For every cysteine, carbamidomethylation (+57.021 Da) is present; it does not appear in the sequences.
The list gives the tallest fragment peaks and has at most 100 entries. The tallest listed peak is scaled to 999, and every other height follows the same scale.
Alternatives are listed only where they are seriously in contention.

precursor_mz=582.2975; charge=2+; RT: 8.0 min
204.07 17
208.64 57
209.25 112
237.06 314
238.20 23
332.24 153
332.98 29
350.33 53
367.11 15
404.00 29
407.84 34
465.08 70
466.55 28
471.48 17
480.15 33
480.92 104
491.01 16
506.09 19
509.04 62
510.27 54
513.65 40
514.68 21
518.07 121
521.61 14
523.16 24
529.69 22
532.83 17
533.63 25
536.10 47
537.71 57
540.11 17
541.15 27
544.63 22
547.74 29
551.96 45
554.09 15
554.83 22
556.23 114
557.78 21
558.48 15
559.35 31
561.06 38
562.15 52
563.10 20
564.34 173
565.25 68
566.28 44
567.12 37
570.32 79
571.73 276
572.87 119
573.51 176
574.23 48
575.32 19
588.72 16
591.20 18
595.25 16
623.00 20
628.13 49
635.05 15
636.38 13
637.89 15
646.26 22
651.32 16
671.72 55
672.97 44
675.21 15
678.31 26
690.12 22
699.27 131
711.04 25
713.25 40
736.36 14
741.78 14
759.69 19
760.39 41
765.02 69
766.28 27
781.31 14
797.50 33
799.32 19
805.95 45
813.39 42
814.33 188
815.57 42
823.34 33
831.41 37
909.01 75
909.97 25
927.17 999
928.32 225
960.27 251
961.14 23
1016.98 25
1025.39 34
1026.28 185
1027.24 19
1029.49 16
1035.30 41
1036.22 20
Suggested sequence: HVIDASHAEGK
How sure: 0.99
Elemental formula: C49H78N16O17
Theoretical neutral mass: 1162.5731 Da
Cleavages seen: 9 of 10
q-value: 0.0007
Organism: Trichococcus patagoniensis
Annotated peaks:
332.98: y3
404.00: y4
541.15: y5
628.13: y6
699.27: y7
814.33: y8
927.17: y9
1026.28: y10
237.06: b2
465.08: b4
536.10: b5
831.41: b8
960.27: b9
480.92: b9++
523.16: y5-H2O
332.24: b3-H2O
518.07: b5-H2O
813.39: b8-H2O
928.32: y9 isotope
961.14: b9 isotope
1027.24: y10 isotope

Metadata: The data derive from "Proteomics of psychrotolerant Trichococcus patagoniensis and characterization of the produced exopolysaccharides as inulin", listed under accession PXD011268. Sampled organism(s): Trichococcus patagoniensis. Conditions of this sample: strain: DSM 18806T; material: cells; treatment: growth at 0 °C; extract: French press lysate, in-gel tryptic digest; fraction: gel slice b. The proteins were cleaved with trypsin. Acquisition: CID on LTQ Orbitrap. Fragment m/z values are accurate only to about 0.5.